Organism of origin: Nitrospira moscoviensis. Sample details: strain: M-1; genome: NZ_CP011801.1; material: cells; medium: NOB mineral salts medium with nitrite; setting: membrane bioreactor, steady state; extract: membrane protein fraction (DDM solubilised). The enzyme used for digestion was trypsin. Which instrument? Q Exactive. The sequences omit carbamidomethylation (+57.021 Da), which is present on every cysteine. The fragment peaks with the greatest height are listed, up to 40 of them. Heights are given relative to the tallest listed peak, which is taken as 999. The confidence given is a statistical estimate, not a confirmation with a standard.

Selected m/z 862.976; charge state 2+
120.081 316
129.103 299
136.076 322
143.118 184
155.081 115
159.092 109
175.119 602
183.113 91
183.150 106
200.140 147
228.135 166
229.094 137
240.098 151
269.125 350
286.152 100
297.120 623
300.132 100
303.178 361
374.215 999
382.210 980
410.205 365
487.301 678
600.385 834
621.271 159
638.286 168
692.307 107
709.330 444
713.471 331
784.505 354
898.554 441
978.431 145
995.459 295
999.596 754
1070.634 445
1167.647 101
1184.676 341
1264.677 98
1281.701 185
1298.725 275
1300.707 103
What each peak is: y3+ at 374.22 | y5+ at 600.39 | y9+ at 999.60 | y4+ at 487.30 | b4-NH3+ at 297.12 | y1+ at 175.12 | y10+ at 1070.63 | b8-NH3+ at 709.33 | y8+ at 898.55 | b5-NH3+ at 410.21 | y2+ at 303.18 | y7+ at 784.51 | y11+ at 1184.68 | y6+ at 713.47 | b11-NH3+ at 995.46 | y12+ at 1298.73 | y12-NH3+ at 1281.70 | b7-NH3+ at 638.29 | int. IN at 228.14 | b3-NH3+ at 240.10 | int. IN-CO at 200.14 | int. NN at 229.09 | y11-NH3+ at 1167.65 | int. NNA at 300.13 | y2-NH3+ at 286.15
Ranking:
#1 QAGGINNATNAILLAQR | 0.99
Modified residues: none; Monoisotopic mass: 1723.9329 Da; Bond coverage: 12 of 16; Precursor neutral mass: 1723.937 Da; Order not fixed by the main ion series: Q1-I5